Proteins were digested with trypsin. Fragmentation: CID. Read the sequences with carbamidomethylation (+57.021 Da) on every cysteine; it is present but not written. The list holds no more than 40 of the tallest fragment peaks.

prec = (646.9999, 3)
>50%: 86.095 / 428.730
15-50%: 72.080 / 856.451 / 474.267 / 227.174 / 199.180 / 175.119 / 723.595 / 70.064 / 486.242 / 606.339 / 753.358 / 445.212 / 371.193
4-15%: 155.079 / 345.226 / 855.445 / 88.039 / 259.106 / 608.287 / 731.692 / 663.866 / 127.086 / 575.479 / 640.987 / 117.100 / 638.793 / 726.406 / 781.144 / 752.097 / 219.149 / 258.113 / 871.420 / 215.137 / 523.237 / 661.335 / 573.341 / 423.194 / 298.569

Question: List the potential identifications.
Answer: LLGEAIEEIDPGEVEAVR 90%

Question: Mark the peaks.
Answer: Imm-P at 70.064 | Imm-V at 72.080 | Imm-L/I at 86.095 | Imm-D at 88.039 | y1+ at 175.119 | a2+ at 199.180 | b2+ at 227.174 | y3+ at 345.226 | y7-H2O++ at 371.193 | y8++ at 428.730 | y4+ at 474.267 | y9++ at 486.242 | y5+ at 573.341 | b7+ at 726.406 | b8+ at 855.445 | y8+ at 856.451

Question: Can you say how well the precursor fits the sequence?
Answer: m/z (calc) = 647.0055; error = -8.6 ppm.

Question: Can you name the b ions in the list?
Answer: b2, b7 and b8.